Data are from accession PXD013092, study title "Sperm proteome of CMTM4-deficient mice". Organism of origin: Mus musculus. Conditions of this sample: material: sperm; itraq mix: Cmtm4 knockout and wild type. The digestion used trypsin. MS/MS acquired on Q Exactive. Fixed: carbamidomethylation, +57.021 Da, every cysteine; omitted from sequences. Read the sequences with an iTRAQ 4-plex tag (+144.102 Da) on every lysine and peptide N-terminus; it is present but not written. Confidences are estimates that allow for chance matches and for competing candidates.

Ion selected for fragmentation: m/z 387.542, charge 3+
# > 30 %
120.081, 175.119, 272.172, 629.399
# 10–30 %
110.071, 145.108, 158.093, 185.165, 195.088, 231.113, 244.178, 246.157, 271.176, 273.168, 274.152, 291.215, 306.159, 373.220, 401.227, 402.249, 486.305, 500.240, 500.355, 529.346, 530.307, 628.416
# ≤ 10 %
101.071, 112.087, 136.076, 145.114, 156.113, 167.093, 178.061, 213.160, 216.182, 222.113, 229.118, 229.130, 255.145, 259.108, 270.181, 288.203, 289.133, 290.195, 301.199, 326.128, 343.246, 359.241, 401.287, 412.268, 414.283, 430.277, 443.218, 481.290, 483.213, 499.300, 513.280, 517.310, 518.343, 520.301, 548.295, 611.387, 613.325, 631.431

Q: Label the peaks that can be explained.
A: 175.119 = y1 +R | 306.159 = y2 +M | 443.218 = y3 +H | 222.113 = y3++ | 500.240 = y4 +G | 613.325 = y5 +L | 273.168 = b1 +Q | 401.227 = b2 +Q | 548.295 = b3 +F | 158.093 = y1-NH3 | 289.133 = y2-NH3 | 483.213 = y4-NH3 | 520.301 = a3 | 326.128 = int GHM | 101.071 = immonium Q | 110.071 = immonium H | 112.087 = immonium R-NH3 | 120.081 = immonium F | 145.108 = tag ion

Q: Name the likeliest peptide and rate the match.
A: {"QQFLGHMR": "almost certain"}

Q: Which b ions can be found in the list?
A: b1, b2 and b3.